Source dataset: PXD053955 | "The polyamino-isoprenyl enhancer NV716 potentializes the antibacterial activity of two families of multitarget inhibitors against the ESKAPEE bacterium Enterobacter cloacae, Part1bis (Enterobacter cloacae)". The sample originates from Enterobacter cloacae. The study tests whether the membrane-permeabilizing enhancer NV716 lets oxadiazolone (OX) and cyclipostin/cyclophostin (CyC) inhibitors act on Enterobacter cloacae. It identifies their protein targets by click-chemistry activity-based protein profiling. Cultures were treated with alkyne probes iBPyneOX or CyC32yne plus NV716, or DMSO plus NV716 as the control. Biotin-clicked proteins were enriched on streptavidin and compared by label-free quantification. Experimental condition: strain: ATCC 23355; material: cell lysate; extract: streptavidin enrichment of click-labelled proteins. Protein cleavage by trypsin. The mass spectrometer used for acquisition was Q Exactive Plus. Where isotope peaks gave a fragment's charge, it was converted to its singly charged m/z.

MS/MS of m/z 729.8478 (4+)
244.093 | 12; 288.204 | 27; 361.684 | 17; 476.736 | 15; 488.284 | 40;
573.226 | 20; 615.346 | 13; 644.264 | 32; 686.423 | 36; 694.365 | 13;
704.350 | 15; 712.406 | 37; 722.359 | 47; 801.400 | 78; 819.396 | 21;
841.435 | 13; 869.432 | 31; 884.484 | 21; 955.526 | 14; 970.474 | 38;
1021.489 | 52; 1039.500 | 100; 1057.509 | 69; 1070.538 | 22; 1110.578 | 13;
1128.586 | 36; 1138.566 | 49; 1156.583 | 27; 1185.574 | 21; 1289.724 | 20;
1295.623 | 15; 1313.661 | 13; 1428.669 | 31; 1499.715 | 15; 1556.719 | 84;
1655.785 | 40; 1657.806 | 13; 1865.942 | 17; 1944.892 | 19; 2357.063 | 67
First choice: ALDREHFTSVVGADQDDAEM[Carbamidomethyl]LAAELR
Reliability: doubtful
Precursor neutral mass: 2915.362 Da
Ions assigned:
244.093 | 12 internal-GAD; 288.204 | 27 y2; 361.684 | 17 b6++; 476.736 | 15 b8-H2O++; 488.284 | 40 y4;
573.226 | 20 ?; 615.346 | 13 ?; 644.264 | 32 ?; 686.423 | 36 ?; 694.365 | 13 a6;
704.350 | 15 b6-H2O; 712.406 | 37 ?; 722.359 | 47 b6; 801.400 | 78 ?; 819.396 | 21 ?;
841.435 | 13 a7; 869.432 | 31 b7; 884.484 | 21 ?; 955.526 | 14 ?; 970.474 | 38 b8;
1021.489 | 52 ?; 1039.500 | 100 b9-H2O; 1057.509 | 69 b9; 1070.538 | 22 ?; 1110.578 | 13 ?;
1128.586 | 36 a10; 1138.566 | 49 b10-H2O; 1156.583 | 27 b10; 1185.574 | 21 ?; 1289.724 | 20 ?;
1295.623 | 15 ?; 1313.661 | 13 ?; 1428.669 | 31 ?; 1499.715 | 15 ?; 1556.719 | 84 ?;
1655.785 | 40 ?; 1657.806 | 13 ?; 1865.942 | 17 ?; 1944.892 | 19 ?; 2357.063 | 67 ?